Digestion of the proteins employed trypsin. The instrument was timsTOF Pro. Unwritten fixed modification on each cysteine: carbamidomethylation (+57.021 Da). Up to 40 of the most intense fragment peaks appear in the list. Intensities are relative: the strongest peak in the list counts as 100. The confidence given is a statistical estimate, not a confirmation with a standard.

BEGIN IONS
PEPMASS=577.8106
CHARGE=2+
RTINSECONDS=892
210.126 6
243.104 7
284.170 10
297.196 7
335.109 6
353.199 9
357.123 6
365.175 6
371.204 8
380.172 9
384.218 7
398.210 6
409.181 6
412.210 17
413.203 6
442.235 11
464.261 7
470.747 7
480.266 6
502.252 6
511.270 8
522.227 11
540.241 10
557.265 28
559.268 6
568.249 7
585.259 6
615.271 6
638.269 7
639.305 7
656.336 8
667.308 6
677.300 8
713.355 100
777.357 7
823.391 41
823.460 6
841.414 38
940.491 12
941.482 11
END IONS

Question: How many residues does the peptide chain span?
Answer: 11 amino acid residues.

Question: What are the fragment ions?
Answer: y2 +HK (284.170); y3 +S (371.204); y4 +A (442.235); y5 +D (557.265); y6 +V (656.336); y7 +G (713.355); y8 +Q (841.414); y9 +V (940.491); y9^2+ (470.747); y3-H2O (353.199); y5-NH3 (540.241); y6-NH3 (639.305); y8-H2O (823.391); y8-H2O^2+ (412.210)

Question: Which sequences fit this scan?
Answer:
1. LTVQGVDASHK: 99%

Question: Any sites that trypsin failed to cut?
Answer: No missed cleavages.

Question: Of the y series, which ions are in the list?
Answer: y2, y3, y4, y5, y6, y7, y8 and y9.